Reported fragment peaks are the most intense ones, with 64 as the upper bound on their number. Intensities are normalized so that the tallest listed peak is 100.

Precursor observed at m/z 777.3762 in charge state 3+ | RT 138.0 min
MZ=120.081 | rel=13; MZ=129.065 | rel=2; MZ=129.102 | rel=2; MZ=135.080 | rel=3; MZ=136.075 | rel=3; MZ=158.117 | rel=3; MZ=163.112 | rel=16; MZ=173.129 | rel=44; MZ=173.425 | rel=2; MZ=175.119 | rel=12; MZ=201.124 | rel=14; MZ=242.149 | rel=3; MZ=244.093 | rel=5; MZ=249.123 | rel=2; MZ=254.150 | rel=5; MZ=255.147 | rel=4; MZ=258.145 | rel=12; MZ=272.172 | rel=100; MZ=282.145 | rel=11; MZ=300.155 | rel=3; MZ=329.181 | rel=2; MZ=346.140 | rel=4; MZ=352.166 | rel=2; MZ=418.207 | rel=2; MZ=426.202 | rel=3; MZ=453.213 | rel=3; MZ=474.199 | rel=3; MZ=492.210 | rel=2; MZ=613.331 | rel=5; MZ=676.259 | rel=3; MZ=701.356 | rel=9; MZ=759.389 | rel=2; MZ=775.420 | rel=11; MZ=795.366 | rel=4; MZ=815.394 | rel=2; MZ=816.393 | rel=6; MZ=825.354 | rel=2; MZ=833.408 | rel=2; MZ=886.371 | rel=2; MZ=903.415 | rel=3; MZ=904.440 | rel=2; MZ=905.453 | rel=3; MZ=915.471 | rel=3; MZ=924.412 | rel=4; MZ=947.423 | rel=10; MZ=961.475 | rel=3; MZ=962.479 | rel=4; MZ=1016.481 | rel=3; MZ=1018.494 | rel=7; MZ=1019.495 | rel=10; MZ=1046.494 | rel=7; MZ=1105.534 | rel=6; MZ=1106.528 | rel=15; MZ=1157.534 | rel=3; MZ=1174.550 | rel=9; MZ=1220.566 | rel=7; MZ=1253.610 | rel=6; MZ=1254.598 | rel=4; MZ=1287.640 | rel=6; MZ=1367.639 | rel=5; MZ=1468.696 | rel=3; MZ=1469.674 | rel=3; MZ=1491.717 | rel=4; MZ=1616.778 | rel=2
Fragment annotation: y2 = 272.17; a2 = 173.13; b2 = 201.12; imm(F) = 120.08; b3 = 258.15; y1 = 175.12; y8 = 947.42; y6 = 701.36; y10 = 1174.55; y9 = 1046.49; y7 = 816.39; y11 = 1287.64; int GAD = 244.09; int VMD = 346.14; y13 = 1491.72; y2-NH3 = 255.15; y10-NH3 = 1157.53; int IQ = 242.15; int FTFG = 453.21; int QVMD = 474.20; b5-H2O = 426.20; int FT = 249.12; int FGF = 352.17; int GA = 129.07; b4 = 329.18
Suggested sequence: SLGADFTFGFIQVMDGEKDPR
Chance of being right: 99%
Mods: none
Intensity explained: 61%
From protein: MMS19 nucleotide excision repair protein homolog (MMS19, Q96T76)
Position in protein: 168-188
Taxon: Homo sapiens

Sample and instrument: The biological material was derived from Homo sapiens. Experimental condition: strain: HEK293T; material: cells; genotype: 3x-FLAG-viperin overexpression; treatment: anti-FLAG pull-down; extract: anti-FLAG immunoprecipitation. Digestion protease: trypsin. MS instrument: Orbitrap Fusion | fragmentation: HCD.